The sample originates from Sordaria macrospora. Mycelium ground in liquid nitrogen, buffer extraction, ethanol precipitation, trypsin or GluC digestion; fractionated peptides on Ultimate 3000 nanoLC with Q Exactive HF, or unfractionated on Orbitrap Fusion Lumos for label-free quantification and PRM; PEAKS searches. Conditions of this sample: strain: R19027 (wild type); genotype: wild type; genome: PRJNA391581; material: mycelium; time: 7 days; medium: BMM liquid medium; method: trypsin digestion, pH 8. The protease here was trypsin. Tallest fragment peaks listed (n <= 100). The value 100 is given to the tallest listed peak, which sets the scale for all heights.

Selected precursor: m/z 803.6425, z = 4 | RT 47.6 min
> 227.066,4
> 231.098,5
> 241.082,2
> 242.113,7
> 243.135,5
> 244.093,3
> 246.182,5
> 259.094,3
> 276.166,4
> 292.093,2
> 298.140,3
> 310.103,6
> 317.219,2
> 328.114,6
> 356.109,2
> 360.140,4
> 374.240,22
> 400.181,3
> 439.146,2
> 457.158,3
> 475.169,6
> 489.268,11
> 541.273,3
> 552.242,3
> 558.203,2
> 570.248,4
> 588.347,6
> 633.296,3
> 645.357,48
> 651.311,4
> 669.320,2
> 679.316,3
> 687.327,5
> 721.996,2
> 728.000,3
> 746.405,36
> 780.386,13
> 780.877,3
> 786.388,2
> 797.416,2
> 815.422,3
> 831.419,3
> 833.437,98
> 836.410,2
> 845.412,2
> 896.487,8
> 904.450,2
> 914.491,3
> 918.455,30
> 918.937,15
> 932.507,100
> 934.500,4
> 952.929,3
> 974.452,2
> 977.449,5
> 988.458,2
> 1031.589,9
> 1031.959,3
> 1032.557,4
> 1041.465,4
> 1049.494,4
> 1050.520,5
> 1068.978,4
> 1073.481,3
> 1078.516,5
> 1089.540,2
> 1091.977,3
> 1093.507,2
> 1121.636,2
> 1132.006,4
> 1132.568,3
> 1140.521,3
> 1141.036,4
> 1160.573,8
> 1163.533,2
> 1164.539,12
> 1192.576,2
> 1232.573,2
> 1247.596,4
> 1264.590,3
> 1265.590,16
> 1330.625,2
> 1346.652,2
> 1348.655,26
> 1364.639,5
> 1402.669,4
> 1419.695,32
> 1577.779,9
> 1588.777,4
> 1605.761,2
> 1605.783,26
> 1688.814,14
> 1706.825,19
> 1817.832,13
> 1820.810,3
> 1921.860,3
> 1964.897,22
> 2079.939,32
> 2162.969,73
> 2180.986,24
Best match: TSAPNAHKDGVNGVAWTEEDTVVSTGVDGAVK (prob. 0.99)
Molecular formula: C136H215N39O51; Theoretical neutral mass: 3210.5429 Da; Precursor mass error: -0.6 ppm; Share of listed intensity explained: 69%; Bonds covered: 18 of 31; Protein's organism: Sordaria macrospora; Neutral mass: 3210.541 Da; Order not fixed by the main ion series: T1-H7, K8-V11, G13-V14, G26-V27, V31-K32
Fragment assignments: {"246.182": "y2", "317.219": "y3", "374.240": "y4", "489.268": "y5", "645.357": "y7", "746.405": "y8", "833.437": "y9", "932.507": "y10", "679.316": "b7", "1078.516": "b11", "1192.576": "b12", "1348.655": "b14", "1419.695": "b15", "1605.783": "b16", "1706.825": "b17", "1964.897": "b19", "2079.939": "b20", "2180.986": "b21", "1140.521": "b22^2+", "815.422": "y9-H2O", "914.491": "y10-H2O", "242.113": "b3-H2O", "1232.573": "b13-NH3", "1402.669": "b15-NH3", "1688.814": "b17-H2O", "845.412": "b17-NH3^2+", "974.452": "b19-NH3^2+", "1031.959": "b20-NH3^2+", "2162.969": "b21-H2O", "1132.006": "b22-NH3^2+", "1577.779": "a16", "231.098": "TE internal", "241.082": "EE-H2O internal", "244.093": "DGA internal", "259.094": "EE internal", "360.140": "TEE internal", "475.169": "TEED internal"}